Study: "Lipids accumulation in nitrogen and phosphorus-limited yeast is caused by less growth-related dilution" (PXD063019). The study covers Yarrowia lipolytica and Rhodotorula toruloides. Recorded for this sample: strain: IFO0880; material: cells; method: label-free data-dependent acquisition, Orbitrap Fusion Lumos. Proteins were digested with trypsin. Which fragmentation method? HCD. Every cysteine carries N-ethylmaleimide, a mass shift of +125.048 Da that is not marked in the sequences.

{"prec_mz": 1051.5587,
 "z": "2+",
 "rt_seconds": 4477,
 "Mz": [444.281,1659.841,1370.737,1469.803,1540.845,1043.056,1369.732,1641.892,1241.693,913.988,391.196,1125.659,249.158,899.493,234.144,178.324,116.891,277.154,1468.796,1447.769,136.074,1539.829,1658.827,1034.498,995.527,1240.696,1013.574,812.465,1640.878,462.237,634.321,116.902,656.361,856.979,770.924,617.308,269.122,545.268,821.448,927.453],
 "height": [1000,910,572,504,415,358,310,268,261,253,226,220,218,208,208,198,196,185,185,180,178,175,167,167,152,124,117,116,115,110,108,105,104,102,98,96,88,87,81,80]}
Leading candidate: LYNATAVEDLISRPDPLSK [0.99]
PTMs: none; Formula: C93H152N24O31; Theoretical neutral mass: 2101.1055 Da; Precursor mass error: -1.3 ppm; Intensity explained: 48%; Bonds covered: 13 of 18; Neutral mass: 2101.103 Da; Residues whose order the peaks leave open: L1-Y2, P14-D15, P16-L17, S18-K19
Peak identities: 136.074 imm(Y) | 234.144 y2 | 249.158 a2 | 277.154 b2 | 391.196 b3 | 444.281 y4 | 462.237 b4 | 545.268 b5-H2O | 634.321 b6 | 656.361 y6 | 812.465 y7 | 899.493 y8 | 1043.056 p-NH3(2+) | 1125.659 y10 | 1240.696 y11 | 1369.732 y12 | 1468.796 y13 | 1539.829 y14 | 1640.878 y15 | 1658.827 b15